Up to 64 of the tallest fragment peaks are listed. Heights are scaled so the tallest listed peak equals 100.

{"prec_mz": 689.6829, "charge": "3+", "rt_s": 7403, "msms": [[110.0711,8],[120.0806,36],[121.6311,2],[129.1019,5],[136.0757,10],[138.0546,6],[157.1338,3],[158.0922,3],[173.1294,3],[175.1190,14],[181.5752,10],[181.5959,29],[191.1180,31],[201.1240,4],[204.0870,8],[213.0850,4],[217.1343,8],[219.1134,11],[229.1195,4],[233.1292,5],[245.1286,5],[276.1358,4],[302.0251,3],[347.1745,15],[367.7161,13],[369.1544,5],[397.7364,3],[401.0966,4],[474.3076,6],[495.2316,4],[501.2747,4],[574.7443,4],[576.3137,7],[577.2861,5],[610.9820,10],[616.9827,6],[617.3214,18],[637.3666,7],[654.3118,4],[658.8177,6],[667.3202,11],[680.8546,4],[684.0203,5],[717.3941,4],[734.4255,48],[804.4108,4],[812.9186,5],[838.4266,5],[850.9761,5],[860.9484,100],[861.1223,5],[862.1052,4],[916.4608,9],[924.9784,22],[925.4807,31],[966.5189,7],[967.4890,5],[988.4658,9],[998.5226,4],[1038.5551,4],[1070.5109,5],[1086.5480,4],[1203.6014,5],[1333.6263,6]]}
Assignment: AFQPFFVELTMPYSVIR and a sodium ion in place of a proton (+21.982 Da), position not fixed by the fragments (90%)
Precursor neutral mass: 2066.027 Da
Interpreted peaks: [(860.9484, "y14++"), (734.4255, "y6+"), (120.0806, "immonium F"), (191.1180, "a2+"), (925.4807, "y15++ M+1"), (924.9784, "y15++"), (347.1745, "b3+"), (175.1190, "y1+"), (367.7161, "y6++"), (219.1134, "b2+"), (136.0757, "immonium Y"), (916.4608, "y15-NH3++"), (988.4658, "b8+"), (217.1343, "PF-CO internal"), (637.3666, "y5+"), (966.5189, "y8+"), (474.3076, "y4+"), (1333.6263, "b11+"), (245.1286, "PF internal"), (684.0203, "parent-NH3+++"), (717.3941, "y6-NH3+"), (276.1358, "FQ internal"), (998.5226, "y16++"), (158.0922, "y1-NH3+")]

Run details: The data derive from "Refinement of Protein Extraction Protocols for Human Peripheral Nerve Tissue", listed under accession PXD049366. The sample originates from Homo sapiens. Sample details: material: sural nerve tissue, fresh frozen; extract: RIPA buffer, Bullet Blender. The protein sample was treated with trypsin for digestion. Run on Orbitrap Eclipse, fragmented with HCD.